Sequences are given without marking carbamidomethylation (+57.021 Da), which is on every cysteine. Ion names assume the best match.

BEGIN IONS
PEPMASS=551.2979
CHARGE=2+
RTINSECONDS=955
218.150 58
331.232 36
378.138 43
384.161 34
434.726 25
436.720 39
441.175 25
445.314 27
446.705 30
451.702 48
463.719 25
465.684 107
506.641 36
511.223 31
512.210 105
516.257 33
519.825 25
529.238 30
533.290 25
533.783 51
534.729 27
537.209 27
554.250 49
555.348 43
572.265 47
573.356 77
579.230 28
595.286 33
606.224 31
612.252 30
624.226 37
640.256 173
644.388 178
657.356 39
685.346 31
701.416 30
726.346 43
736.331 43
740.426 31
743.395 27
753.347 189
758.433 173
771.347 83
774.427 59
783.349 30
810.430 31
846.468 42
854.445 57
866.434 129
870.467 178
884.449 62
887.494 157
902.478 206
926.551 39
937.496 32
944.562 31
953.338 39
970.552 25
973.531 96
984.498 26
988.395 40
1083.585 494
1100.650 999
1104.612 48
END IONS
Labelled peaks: y9 at 902.478, b8-H2O at 753.347, y6 at 644.388, b7-H2O at 640.256, y7 at 758.433, b9-H2O at 866.434, b6-NH3 at 512.210, y10 at 973.531, b8 at 771.347, y5 at 573.356, b9 at 884.449, y2 at 218.150, y5-H2O at 555.348, y3 at 331.232, b6-H2O at 511.223, y7-H2O at 740.426, b6 at 529.238, b5-NH3 at 441.175
Proposed sequence: QAGSNAEIIAK
Match confidence: 0.99
Modified residues: none | Elemental formula: C46H80N14O17 | Precursor mass error: -1.2 ppm | Share of listed intensity explained: 34% | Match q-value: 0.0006 | Measured neutral mass: 1100.581 Da | Residues whose order the peaks leave open: G3-S4, E7-I8, A10-K11

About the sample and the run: The peptides come from proteins digested with trypsin. For these measurements the instrument was timsTOF Pro.